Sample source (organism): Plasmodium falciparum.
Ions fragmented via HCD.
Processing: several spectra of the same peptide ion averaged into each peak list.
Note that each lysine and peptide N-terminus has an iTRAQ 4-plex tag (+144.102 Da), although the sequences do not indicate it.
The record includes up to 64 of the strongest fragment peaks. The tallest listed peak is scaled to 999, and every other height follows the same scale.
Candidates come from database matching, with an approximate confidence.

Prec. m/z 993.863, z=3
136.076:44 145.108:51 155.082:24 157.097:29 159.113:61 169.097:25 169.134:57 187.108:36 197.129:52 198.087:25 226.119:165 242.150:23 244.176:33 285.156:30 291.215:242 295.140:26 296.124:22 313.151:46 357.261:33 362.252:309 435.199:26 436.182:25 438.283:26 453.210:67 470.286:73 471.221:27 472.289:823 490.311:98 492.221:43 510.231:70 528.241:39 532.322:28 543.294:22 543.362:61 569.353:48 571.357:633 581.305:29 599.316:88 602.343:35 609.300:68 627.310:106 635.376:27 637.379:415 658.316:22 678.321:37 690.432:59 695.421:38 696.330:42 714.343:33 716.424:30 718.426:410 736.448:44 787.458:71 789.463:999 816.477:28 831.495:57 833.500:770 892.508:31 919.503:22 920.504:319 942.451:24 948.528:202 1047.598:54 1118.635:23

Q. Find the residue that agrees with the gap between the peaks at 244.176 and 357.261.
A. Difference 113.085, in line with leucine or isoleucine (L/I) (residue mass 113.084).

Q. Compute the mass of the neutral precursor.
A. 2978.567 Da, obtained as 3 × (m/z − 1.00728).

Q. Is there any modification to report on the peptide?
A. Negative.

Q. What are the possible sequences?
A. VIDVFAMPQSGTGVSVEAVDPVFQAK
Conf.: 99%

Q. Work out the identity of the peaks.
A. 145.11 -> whole tag, 157.10 -> int(GV), 159.11 -> int(VS-CO), 169.10 -> int(VS-H2O), 169.13 -> int(PV-CO), 187.11 -> int(VS), 197.13 -> int(PV), 226.12 -> int(PQ), 244.18 -> b1+, 291.22 -> y1+, 295.14 -> int(PQS-H2O), 313.15 -> int(PQS), 357.26 -> b2+, 362.25 -> y2+, 471.22 -> int(PQSGT), 472.29 -> b3+, 490.31 -> y3+, 528.24 -> int(PQSGTG), 543.29 -> int(PVFQA), 543.36 -> a4+, 571.36 -> b4+, 637.38 -> y4+, 690.43 -> a5+, 718.43 -> b5+, 736.45 -> y5+, 789.46 -> b6+, 816.48 -> y6-NH3+, 833.50 -> y6+, 892.51 -> a7+, 920.50 -> b7+, 948.53 -> y7+, 1047.60 -> y8+, 1118.64 -> y9+

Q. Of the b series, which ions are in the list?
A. b1, b2, b3, b4, b5, b6 and b7.

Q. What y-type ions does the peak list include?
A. y1, y2, y3, y4, y5, y6, y7, y8 and y9.